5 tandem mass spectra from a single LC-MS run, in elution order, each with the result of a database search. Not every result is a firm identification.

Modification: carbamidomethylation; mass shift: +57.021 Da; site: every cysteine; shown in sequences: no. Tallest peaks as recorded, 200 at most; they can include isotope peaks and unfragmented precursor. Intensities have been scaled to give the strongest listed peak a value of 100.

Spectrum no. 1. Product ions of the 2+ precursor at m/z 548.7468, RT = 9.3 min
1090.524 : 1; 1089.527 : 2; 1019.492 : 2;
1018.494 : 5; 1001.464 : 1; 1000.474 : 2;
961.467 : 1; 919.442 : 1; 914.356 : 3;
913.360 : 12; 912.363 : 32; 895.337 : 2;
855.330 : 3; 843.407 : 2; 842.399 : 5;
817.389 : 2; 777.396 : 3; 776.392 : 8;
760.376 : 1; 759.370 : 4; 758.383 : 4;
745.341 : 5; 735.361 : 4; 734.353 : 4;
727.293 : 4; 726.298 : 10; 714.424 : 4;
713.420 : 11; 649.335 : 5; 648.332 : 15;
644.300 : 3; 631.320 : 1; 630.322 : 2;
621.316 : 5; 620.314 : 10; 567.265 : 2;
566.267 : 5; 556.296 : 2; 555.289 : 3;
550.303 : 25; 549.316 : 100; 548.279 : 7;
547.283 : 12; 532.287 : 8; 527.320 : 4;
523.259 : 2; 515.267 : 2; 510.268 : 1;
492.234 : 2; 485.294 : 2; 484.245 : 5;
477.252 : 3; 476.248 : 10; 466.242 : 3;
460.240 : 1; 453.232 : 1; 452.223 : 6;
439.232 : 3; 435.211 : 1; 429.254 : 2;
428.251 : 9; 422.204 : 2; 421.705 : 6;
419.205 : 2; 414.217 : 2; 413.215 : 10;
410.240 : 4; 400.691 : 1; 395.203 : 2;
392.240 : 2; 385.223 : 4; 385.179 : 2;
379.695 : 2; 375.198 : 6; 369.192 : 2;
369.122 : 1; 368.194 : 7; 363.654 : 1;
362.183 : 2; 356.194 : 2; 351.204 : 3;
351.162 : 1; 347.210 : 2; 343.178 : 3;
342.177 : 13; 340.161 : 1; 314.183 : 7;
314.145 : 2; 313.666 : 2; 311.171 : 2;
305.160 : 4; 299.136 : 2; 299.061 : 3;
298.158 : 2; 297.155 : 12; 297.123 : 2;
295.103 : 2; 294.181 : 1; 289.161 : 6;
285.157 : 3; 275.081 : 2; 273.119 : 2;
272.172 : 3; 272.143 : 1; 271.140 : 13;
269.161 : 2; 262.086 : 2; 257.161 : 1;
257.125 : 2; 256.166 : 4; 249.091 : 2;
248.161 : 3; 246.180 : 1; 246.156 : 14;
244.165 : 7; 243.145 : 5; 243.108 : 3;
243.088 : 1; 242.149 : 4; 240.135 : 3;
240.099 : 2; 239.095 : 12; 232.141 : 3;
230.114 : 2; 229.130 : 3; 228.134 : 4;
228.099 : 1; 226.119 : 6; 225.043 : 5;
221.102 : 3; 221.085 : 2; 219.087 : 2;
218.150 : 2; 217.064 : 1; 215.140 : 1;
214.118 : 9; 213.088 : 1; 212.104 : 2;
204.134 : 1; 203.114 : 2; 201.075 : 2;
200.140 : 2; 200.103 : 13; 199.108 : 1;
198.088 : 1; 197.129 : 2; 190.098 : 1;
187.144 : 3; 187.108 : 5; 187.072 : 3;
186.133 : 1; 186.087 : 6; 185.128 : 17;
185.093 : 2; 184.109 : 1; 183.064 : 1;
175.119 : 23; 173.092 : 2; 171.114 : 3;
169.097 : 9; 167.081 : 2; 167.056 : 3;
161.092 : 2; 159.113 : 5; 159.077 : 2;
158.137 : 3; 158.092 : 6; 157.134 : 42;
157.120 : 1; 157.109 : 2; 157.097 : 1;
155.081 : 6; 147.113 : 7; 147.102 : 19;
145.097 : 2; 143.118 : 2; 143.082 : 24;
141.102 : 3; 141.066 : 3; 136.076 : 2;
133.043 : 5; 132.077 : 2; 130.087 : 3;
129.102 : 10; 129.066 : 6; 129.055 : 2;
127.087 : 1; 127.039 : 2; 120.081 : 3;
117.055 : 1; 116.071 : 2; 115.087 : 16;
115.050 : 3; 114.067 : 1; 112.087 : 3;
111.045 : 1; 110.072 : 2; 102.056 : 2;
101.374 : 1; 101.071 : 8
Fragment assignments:
102.056	imm E
112.087	imm R-17
133.043	imm C(cam)
136.076	imm Y
157.109	y1-18
157.134	a2
158.092	y1-17
158.137	a2 isotope
175.119	y1
185.128	b2
186.133	b2 isotope
232.141	y2
242.149	b3
289.161	y3
363.654	y6^2+
452.223	y4
566.267	y5
567.265	y5 isotope
726.298	y6
895.337	y8-17
912.363	y8
913.360	y8 isotope
914.356	y8 2nd isotope
Putative peptide: AIGECNYGGR
Reliability: near certain

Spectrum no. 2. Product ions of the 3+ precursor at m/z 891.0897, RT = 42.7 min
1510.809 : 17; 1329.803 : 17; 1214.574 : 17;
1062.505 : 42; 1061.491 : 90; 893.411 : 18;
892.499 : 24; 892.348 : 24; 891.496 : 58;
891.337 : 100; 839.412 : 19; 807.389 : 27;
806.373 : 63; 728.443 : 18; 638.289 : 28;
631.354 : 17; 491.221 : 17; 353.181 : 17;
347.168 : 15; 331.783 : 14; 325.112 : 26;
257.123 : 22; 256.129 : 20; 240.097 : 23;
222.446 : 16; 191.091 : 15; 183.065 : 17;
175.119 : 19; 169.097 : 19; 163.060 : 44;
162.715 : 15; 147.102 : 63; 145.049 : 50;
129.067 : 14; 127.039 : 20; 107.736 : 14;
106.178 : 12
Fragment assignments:
175.119	y1
240.097	b2-17
256.129	internal SAP
257.123	b2
353.181	b3-17
638.289	y6
806.373	y8
893.411	y9
1061.491	y11
Putative peptide: QQLEATGQHVSQSGSAPASPAYGGADR with an M+1 precursor
Reliability: toss-up

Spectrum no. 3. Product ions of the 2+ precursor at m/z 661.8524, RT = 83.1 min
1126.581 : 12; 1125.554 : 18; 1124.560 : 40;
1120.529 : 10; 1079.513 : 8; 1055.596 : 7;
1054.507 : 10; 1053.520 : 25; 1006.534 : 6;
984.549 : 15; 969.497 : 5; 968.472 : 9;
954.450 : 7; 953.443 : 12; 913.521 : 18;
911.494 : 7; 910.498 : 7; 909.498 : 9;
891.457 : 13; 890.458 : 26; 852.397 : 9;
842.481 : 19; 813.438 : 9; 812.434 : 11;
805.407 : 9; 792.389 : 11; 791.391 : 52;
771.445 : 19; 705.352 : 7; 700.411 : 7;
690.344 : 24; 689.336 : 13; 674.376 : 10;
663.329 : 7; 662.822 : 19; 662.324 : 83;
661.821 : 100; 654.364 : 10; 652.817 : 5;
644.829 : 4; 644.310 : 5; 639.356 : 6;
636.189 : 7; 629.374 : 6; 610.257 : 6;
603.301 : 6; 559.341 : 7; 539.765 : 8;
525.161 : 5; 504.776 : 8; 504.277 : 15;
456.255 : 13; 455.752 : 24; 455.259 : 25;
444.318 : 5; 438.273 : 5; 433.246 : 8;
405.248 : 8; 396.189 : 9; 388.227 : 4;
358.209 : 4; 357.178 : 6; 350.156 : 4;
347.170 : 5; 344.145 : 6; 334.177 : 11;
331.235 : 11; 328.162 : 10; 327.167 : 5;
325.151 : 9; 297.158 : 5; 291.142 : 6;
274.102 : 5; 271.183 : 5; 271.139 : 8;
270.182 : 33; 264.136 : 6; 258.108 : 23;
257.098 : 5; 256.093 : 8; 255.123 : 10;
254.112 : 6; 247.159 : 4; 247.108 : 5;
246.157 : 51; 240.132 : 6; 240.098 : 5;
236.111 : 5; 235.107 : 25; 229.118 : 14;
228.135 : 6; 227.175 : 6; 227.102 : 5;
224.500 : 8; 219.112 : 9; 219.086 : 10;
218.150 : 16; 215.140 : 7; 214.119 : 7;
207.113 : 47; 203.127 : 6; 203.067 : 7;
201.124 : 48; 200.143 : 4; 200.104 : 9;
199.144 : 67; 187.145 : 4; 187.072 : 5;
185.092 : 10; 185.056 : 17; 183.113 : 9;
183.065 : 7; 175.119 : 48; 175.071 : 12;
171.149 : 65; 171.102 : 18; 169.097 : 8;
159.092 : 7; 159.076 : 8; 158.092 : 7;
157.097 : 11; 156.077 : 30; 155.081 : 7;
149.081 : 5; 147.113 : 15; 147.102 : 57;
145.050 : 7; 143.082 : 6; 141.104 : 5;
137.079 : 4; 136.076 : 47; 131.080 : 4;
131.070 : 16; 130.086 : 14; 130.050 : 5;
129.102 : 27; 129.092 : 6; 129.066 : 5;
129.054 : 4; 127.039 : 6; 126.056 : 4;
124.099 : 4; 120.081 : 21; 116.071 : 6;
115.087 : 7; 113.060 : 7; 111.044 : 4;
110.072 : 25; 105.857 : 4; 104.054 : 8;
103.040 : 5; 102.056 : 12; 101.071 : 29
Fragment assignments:
102.056	imm E
136.076	imm Y
137.079	imm Y isotope
158.092	y1-17
171.149	a2
175.119	y1
199.144	b2
246.157	y2
247.159	y2 isotope
270.182	b3
271.183	b3 isotope
334.177	internal VAY
405.248	a4
433.246	b4
690.344	y6
791.391	y7
792.389	y7 isotope
890.458	y8
891.457	y8 isotope
1053.520	y9
1124.560	y10
1125.554	y10 isotope
Putative peptide: VVAYVTSLEDAR
Reliability: near certain

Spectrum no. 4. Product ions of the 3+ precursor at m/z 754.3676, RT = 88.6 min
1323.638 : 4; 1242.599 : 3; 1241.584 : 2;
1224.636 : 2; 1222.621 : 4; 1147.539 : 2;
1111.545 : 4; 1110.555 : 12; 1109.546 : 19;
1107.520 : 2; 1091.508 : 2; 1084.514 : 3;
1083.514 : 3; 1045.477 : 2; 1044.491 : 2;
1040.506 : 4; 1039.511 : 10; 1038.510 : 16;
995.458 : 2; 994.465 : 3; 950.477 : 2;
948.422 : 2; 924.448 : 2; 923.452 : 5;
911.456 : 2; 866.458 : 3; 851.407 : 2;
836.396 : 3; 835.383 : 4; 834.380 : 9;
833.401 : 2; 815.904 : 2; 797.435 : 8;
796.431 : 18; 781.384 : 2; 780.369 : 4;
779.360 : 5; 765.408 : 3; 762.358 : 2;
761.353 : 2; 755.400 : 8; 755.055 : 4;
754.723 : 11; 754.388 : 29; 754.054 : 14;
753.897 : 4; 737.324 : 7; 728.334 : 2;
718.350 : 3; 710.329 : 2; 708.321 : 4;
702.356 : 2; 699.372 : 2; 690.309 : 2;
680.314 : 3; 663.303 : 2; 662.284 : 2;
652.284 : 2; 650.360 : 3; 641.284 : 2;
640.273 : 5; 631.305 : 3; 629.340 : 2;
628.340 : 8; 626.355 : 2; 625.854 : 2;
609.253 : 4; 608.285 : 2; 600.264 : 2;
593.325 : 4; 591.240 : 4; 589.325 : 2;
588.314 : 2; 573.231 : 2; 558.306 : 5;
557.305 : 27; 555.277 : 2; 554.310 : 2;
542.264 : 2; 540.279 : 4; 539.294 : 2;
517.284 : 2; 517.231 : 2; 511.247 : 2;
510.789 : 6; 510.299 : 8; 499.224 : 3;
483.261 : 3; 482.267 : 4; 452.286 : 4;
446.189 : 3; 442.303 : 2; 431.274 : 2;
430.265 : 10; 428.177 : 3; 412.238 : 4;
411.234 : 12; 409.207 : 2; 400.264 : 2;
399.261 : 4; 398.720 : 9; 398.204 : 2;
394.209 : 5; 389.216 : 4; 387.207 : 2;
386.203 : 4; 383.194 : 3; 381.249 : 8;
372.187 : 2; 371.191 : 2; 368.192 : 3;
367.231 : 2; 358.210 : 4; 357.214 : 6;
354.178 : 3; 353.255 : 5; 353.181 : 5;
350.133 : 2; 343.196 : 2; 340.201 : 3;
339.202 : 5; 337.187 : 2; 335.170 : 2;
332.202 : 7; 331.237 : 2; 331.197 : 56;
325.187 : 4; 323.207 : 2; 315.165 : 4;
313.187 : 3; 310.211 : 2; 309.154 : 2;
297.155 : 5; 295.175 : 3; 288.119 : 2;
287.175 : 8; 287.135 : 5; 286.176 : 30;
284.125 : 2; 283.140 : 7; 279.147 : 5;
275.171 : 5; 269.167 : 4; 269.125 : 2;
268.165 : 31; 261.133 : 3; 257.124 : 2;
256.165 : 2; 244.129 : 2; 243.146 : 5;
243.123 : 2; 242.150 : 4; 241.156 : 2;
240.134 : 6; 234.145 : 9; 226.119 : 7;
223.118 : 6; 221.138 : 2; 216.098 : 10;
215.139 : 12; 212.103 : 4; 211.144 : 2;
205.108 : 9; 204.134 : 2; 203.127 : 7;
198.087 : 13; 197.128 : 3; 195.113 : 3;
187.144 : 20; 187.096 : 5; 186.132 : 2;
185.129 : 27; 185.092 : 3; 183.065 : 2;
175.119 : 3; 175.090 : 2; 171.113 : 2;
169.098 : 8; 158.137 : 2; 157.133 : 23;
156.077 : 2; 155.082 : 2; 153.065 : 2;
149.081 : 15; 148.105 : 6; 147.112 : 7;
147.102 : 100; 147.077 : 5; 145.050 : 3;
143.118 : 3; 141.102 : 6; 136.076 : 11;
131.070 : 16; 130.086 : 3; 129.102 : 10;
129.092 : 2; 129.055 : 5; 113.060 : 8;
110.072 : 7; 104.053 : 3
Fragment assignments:
104.053	imm M
147.077	y1
195.113	y3^2+
198.087	b3-18
216.098	b3
275.171	y2
297.155	b4-18
315.165	b4
358.210	a5
368.192	b5-18
372.187	y3-17
386.203	b5
387.207	b5 isotope
389.216	y3
398.720	y8^2+
540.279	y5-17
557.305	y5
558.306	y5 isotope
628.340	y6
629.340	y6 isotope
699.372	y7
710.329	b9-18
718.350	y14^2+
728.334	b9
796.431	y8
797.435	y8 isotope
911.456	y9
Putative peptide: GSAVAMGGPPPPQAMDPAAPANKQ with an M+1 precursor
Reliability: very likely

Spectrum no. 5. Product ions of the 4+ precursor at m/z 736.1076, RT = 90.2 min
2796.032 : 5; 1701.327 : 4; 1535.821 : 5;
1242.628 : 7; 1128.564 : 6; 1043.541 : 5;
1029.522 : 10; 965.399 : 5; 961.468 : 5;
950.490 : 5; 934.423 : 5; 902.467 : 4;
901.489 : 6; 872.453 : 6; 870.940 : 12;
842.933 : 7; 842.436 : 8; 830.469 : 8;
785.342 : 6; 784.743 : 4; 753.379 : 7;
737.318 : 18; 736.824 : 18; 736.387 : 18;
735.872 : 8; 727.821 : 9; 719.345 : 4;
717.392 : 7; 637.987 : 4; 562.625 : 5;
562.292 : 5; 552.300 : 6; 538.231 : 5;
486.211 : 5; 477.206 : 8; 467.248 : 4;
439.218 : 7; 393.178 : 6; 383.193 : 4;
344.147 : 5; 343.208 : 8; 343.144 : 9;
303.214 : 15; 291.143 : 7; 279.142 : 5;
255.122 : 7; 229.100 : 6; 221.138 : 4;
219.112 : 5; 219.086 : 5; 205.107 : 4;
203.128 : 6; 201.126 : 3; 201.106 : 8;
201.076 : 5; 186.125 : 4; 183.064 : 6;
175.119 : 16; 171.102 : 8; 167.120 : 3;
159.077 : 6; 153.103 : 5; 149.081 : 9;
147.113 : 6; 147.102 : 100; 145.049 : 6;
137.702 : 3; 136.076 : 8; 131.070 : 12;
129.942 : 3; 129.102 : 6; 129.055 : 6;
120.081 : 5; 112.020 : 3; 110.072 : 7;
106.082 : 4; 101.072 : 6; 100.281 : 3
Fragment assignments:
101.072	a1
175.119	y1
201.106	y3-17^2+
303.214	y2
393.178	b7^2+
477.206	b9-18^2+
486.211	b9^2+
717.392	y6
719.345	y23^3+
785.342	b7
830.469	y7
842.436	y17^2+
842.933	y17^2+ isotope
870.940	y18^2+
901.489	y8
Putative peptide: QDRDQAAADAGTGPGSAAEQAAALGELDKR with an M+1 precursor
Reliability: very likely

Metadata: Taxonomy: Chlamydomonas reinhardtii. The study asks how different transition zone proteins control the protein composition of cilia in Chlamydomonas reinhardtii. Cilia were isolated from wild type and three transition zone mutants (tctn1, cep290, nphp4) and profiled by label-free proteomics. Experimental condition: strain: 21gr (CC-1690, mt+); genotype: wild type; material: cilia. Proteins were subjected to digestion with trypsin. MS2 spectra: HCD, acquired on Q Exactive HF.